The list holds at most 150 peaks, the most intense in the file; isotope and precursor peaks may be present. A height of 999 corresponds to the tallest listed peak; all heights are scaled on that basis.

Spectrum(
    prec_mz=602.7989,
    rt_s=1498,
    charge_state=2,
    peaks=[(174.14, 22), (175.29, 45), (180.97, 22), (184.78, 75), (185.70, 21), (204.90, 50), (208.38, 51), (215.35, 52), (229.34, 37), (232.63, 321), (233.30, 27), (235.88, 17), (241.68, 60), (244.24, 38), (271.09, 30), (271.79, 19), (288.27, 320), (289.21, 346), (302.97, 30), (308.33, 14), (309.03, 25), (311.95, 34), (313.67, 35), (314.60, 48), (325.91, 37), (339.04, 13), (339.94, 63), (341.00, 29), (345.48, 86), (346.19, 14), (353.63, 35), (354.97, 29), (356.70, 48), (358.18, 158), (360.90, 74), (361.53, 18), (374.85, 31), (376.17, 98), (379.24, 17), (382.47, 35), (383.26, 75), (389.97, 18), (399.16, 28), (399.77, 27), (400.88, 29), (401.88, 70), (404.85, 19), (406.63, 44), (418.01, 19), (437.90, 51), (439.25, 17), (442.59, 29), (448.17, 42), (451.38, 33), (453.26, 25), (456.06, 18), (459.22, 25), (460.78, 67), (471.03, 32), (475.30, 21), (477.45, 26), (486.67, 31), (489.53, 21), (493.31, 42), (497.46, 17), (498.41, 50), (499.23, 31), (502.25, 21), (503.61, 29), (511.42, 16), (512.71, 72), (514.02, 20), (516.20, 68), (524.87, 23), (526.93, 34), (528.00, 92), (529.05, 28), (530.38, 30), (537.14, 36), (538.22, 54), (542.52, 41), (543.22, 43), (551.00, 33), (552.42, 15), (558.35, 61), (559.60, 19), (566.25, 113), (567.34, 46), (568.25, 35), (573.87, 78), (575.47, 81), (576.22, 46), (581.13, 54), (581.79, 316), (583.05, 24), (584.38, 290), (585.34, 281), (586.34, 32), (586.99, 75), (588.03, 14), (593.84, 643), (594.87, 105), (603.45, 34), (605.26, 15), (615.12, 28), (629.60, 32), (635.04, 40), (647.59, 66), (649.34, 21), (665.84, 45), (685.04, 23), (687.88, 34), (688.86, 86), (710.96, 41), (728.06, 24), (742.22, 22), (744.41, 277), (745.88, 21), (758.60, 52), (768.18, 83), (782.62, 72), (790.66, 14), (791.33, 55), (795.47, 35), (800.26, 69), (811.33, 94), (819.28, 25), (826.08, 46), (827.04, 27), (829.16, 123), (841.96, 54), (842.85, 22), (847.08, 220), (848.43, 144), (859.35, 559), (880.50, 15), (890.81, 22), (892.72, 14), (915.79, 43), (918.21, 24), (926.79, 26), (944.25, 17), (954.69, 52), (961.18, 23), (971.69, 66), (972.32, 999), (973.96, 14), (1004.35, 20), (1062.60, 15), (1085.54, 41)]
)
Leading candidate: TMIDLDGTPNK, 0.98
Mods: none
Intensity explained: 33%
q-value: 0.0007
Protein match: Enolase (eno, A0A2T5IN80)
Identified fragments: y3 358.18, y7 744.41, y8 859.35, y9 972.32, b2 232.63, b6 688.86, b8 847.08, b8-H2O 829.16, a2 204.90, precursor-H2O^2 593.84

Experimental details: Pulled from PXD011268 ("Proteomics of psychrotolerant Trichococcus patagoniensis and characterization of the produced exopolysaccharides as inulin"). The sample was sourced from Trichococcus patagoniensis. Proteolysis: trypsin. Spectra from LTQ Orbitrap, fragmentation method CID. Low-resolution MS/MS; allow 0.5 m/z on fragment masses.